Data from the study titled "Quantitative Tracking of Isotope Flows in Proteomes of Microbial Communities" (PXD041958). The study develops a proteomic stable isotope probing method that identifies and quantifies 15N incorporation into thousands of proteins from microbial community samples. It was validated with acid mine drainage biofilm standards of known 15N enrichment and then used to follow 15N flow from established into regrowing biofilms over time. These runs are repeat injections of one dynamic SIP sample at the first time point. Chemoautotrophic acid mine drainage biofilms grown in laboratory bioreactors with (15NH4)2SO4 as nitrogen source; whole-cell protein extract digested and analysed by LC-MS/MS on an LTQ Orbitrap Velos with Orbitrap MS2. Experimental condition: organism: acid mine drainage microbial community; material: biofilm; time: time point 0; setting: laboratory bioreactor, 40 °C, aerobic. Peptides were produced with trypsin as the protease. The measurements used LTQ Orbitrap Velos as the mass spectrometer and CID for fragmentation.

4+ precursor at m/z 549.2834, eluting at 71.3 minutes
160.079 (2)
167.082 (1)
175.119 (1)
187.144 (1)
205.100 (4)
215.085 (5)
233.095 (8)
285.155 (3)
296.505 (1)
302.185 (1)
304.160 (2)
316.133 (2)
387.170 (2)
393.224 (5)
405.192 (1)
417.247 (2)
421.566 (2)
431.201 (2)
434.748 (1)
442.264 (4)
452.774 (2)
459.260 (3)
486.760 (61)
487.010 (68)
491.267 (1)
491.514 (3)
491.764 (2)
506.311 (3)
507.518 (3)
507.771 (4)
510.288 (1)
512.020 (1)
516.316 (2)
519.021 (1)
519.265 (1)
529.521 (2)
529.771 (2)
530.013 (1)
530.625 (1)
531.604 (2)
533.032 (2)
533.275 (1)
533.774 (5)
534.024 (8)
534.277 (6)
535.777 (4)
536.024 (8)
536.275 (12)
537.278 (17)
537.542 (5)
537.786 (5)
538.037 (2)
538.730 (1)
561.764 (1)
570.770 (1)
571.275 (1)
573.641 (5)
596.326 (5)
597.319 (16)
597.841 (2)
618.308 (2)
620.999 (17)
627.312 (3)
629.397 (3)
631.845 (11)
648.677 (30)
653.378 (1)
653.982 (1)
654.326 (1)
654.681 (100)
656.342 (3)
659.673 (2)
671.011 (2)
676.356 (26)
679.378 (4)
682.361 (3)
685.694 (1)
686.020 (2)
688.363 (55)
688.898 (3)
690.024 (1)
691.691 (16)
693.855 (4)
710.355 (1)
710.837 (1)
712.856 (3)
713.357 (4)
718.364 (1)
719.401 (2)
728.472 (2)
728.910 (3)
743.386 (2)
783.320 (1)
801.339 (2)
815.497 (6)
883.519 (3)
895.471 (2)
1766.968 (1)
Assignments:
175.12  y1
452.77  y7++
302.19  y7+++
510.29  y8++
596.33  y10++
631.85  y11++
421.57  y11+++
459.26  y12+++
530.63  y14+++
573.64  y15+++
895.47  y16++
597.32  y16+++
621.00  y17+++
654.68  y18+++
688.36  y19+++
233.10  b2
679.38  y12-H2O++
728.91  y13-H2O++
215.09  b2-H2O
316.13  b3-H2O
387.17  b4-H2O
801.34  b8-H2O
205.10  a2
Candidate sequences: {"MTTAAEDVLATADKYKVNPR": "99%"}
Theoretical neutral mass: 2193.1100 Da
Share of listed intensity explained: 39%
Backbone bonds with an ion: 12 of 19
Measured neutral mass: 2193.104 Da